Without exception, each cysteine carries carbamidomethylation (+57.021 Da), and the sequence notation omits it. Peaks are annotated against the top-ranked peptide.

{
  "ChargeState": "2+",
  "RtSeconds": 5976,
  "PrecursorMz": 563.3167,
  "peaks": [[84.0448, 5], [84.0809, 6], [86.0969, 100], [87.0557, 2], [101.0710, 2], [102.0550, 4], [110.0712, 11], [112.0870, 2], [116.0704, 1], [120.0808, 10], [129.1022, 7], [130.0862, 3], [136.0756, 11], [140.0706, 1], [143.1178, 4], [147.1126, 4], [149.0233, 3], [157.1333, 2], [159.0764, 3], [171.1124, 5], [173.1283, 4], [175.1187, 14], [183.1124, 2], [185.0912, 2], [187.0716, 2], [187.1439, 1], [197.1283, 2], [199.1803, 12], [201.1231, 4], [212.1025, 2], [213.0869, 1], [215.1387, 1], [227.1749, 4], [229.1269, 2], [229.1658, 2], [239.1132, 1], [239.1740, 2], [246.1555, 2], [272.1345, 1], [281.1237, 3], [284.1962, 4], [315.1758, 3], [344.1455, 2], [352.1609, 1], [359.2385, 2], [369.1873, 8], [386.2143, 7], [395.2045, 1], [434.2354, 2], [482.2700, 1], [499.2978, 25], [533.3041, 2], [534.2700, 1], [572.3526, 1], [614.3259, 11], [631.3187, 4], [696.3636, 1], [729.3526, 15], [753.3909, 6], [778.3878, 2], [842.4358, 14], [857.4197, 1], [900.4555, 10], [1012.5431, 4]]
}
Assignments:
- 175.12: y1 +R
- 386.21: y3 +PN
- 499.30: y4 +L
- 614.33: y5 +D
- 729.35: y6 +D
- 842.44: y7 +I
- 1012.54: y9 +GI
- 171.11: b2 +LG
- 284.20: b3 +I
- 272.13: y2-NH3
- 369.19: y3-NH3
- 482.27: y4-NH3
- 143.12: a2
- 199.18: int(II-CO)
- 212.10: int(PN)
- 227.17: int(II)
- 344.15: int(IDD)
- 86.10: imm L/I
- 87.06: imm N
- 112.09: imm R-NH3
Peptide: LGIIDDLPNR
Assignment confidence: 0.99
Elemental formula: C49H84N14O16 | Theoretical neutral mass: 1124.6190 Da | Bond coverage: 8 of 9 | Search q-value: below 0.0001 | Order taken from the database: P8-N9

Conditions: Species sampled: Schistosoma mansoni. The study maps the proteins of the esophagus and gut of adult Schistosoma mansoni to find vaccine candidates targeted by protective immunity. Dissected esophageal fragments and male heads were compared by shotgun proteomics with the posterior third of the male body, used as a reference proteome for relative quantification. The sample: material: male posterior third (back end); time: adult, 45 days after mouse infection; sex: male. Protein digestion was performed with trypsin.